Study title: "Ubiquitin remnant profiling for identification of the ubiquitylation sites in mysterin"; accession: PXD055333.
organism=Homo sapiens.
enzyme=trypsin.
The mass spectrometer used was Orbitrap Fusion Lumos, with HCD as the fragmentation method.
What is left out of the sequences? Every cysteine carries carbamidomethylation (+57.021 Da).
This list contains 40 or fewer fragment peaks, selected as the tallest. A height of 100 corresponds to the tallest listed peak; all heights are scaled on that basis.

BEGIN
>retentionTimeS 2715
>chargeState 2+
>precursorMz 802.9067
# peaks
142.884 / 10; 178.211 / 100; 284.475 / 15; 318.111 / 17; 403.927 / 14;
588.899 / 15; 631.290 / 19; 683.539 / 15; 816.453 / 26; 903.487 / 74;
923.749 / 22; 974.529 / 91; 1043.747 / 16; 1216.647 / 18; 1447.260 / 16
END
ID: MGEAK[+114.0429]ASGNLGNTLK - 90%
Modified residues: a diglycine remnant of ubiquitin on K5; Measured neutral mass: 1603.799 Da; Residues whose order the peaks leave open: M1-E3, G8-K15
Fragment matches: 816.453 (y(8)); 903.487 (y(9)); 974.529 (y(10)); 1216.647 (y(11)); 318.111 (b(3)); 631.290 (b(5))